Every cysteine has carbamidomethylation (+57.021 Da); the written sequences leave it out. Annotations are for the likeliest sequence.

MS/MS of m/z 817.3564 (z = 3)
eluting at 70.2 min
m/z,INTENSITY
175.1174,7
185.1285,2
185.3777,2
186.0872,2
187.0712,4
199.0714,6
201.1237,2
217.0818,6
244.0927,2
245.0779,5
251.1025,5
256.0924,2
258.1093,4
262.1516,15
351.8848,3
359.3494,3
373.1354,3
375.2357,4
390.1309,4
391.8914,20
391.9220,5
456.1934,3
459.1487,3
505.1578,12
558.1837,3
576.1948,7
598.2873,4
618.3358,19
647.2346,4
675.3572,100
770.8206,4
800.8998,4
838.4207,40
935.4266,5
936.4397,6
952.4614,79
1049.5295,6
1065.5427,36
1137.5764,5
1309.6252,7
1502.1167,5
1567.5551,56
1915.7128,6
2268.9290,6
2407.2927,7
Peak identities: 175.1174: y1 +R; 262.1516: y2 +S; 375.2357: y3 +L; 618.3358: y5 +GW; 675.3572: y6 +G; 838.4207: y7 +Y; 952.4614: y8 +N; 1065.5427: y9 +L; 245.0779: b2 +ED; 935.4266: y8-NH3; 390.1309: b3-H2O; 505.1578: b4-H2O; 576.1948: b5-H2O; 647.2346: b6-H2O; 217.0818: a2; 185.1285: internal AL; 186.0872: internal AN; 187.0712: internal DA; 201.1237: internal LS; 244.0927: internal GDA; 258.1093: internal DAA; 373.1354: internal EGDA
Interpretation: EDYDAANFSEGDALNYGGWLSR
ID confidence: 90%
PTMs: none; Chemical formula: C107H148N28O39; Monoisotopic mass: 2449.0458 Da; Precursor mass error: +0.6 ppm; Explained intensity: 68%

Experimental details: Sample origin: Schistosoma mansoni. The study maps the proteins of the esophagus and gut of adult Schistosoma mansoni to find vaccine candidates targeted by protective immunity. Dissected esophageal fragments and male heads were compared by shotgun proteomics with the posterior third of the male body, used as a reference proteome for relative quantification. Conditions of this sample: material: esophageal fragment; time: adult, 45 days after mouse infection. Enzyme used for proteolysis: trypsin.